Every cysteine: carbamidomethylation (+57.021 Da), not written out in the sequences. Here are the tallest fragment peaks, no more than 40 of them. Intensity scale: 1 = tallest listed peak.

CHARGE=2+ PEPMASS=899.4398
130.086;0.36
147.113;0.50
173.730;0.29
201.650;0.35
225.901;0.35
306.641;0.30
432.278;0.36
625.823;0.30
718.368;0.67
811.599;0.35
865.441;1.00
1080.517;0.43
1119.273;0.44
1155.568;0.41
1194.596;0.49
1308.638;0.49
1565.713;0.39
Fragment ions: 147.113 (y1) | 432.278 (y4) | 718.368 (y8) | 865.441 (y9) | 1194.596 (y12) | 1308.638 (y13) | 1080.517 (b9) | 130.086 (y1-NH3) | 1565.713 (y15-H2O)
Best candidate: LTQM(ox)NTDLFGGGDSVVK
Conf.: 0.90
Modified residues: oxidation on M4
Chemical formula: C76H124N20O28S
Calculated monoisotopic mass: 1796.8615 Da
Share of listed intensity explained: 63%
Backbone bonds with an ion: 6 of 16

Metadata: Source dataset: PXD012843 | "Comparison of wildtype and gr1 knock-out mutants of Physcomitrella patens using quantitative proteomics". The sample derives from Physcomitrium patens. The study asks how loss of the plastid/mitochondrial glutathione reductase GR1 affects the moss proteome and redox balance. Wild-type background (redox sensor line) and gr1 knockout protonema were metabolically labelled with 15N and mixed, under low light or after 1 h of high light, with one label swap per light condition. Sample conditions: material: protonema; treatment: high light; time: 1 h; mixed genotypes: wild type background (plastid roGFP2 sensor line) and gr1 knockout. Digest: trypsin. Acquisition details: instrument Q Exactive, fragmentation HCD.